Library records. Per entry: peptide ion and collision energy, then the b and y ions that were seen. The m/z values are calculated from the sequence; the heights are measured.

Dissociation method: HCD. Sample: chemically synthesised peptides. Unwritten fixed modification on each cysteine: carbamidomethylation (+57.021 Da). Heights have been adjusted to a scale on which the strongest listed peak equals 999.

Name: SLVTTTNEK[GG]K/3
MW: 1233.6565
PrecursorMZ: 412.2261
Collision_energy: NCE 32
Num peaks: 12
147.113 270 y1
201.123 999 b2
300.192 70 b3
367.196 60 y5++
389.251 579 y2
468.243 30 y7++
518.293 180 y3
603.335 30 b6
632.336 420 y4
733.384 460 y5
834.432 400 y6
935.479 210 y7

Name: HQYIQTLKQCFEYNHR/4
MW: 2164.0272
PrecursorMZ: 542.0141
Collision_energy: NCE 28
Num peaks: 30
175.119 40 y1
266.125 110 b2
271.640 20 b4++
295.146 70 y4++
312.178 50 y2
335.669 50 b5++
386.193 20 b6++
426.221 190 y3
429.188 160 b3
513.217 20 y7++
542.272 999 b4
570.812 40 b9++
577.246 30 y8++
589.284 330 y4
633.977 20 y14+++
641.293 140 y9++
650.827 130 b10++
670.331 70 b5
697.835 70 y10++
718.327 160 y5
724.361 30 b11++
748.359 180 y11++
771.378 40 b6
788.882 50 b12++
812.388 60 y12++
865.395 30 y6
868.930 20 y13++
884.462 70 b7
1025.426 30 y7
1153.484 20 y8

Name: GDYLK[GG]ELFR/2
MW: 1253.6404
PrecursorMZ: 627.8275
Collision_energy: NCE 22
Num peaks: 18
173.056 20 b2
175.119 300 y1
322.187 719 y2
336.119 480 b3
403.730 40 y5++
435.271 240 y3
449.203 220 b4
460.272 300 y6++
541.803 999 y7++
564.314 689 y4
599.317 250 y8++
691.341 390 b5
806.452 859 y5
820.384 160 b6
919.536 260 y6
933.468 529 b7
1080.536 240 b8
1082.599 40 y7

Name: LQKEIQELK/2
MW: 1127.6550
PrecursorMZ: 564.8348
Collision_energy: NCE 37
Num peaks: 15
147.113 460 y1
242.150 549 b2
260.197 500 y2
370.245 30 b3
389.239 170 y3
435.240 10 b7++
444.263 170 y7++
499.287 769 b4
508.293 30 y8++
517.298 300 y4
630.382 460 y5
740.430 20 b6
759.425 649 y6
887.520 999 y7
1015.578 50 y8

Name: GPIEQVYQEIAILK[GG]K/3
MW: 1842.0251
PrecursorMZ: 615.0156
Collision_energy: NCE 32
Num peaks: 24
147.113 50 y1
155.081 130 b2
268.166 50 b3
308.213 20 y4++
343.732 10 y5++
389.251 350 y2
397.208 80 b4
400.274 20 y6++
502.335 529 y3
525.267 110 b5
610.356 20 y9++
615.419 480 y4
624.335 360 b6
686.456 999 y5
787.398 210 b7
799.540 230 y6
915.457 150 b8
928.583 170 y7
1044.500 350 b9
1056.641 50 y8
1157.584 10 b10
1219.704 40 y9
1228.621 30 b11
1318.773 10 y10

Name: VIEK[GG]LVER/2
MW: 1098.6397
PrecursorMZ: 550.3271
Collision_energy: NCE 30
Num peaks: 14
175.119 130 y1
213.160 240 b2
304.162 110 y2
342.202 40 b3
379.730 30 y5++
403.230 150 y3
444.251 80 y6++
500.793 150 y7++
516.314 220 y4
584.340 40 b4
697.424 20 b5
758.452 230 y5
887.495 999 y6
1000.579 100 y7

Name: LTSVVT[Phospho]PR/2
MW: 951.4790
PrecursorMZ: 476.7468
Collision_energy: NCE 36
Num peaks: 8
175.119 340 y1
215.139 200 b2
272.172 999 y2
453.186 20 y3
552.254 90 y4
651.323 40 y5
738.355 100 y6
839.402 50 y7

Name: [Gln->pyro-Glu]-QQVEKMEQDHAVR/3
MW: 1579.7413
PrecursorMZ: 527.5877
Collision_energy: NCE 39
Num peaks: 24
175.119 470 y1
240.098 939 b2
241.645 330 y4++
274.187 230 y2
299.159 70 y5++
339.166 250 b3
345.224 709 y3
363.188 40 y6++
427.709 90 y7++
468.209 40 b4
482.283 999 y4
493.230 280 y8++
557.277 250 y9++
597.310 380 y5
618.769 10 b10++
621.798 100 y10++
671.333 30 y11++
725.369 330 y6
727.344 90 b6
854.411 430 y7
856.387 60 b7
985.452 410 y8
1099.472 20 b9
1113.547 40 y9

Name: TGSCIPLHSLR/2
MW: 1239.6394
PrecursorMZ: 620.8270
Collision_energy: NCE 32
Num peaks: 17
159.076 60 b2
175.119 70 y1
246.108 20 b3
288.203 20 y2
361.719 60 y6++
375.235 60 y3
406.139 120 b4
418.261 20 y7++
512.294 60 y4
519.223 50 b5
541.792 50 y9++
570.303 30 y10++
625.378 30 y5
722.431 999 y6
835.515 120 y7
995.545 50 y8
1082.578 20 y9

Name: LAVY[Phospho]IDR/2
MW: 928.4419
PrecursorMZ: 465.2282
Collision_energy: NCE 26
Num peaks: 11
175.119 90 y1
185.128 410 b2
284.197 40 b3
290.146 50 y2
373.168 719 y5++
403.230 120 y3
408.686 350 y6++
527.227 30 b4
646.260 589 y4
745.328 999 y5
816.365 529 y6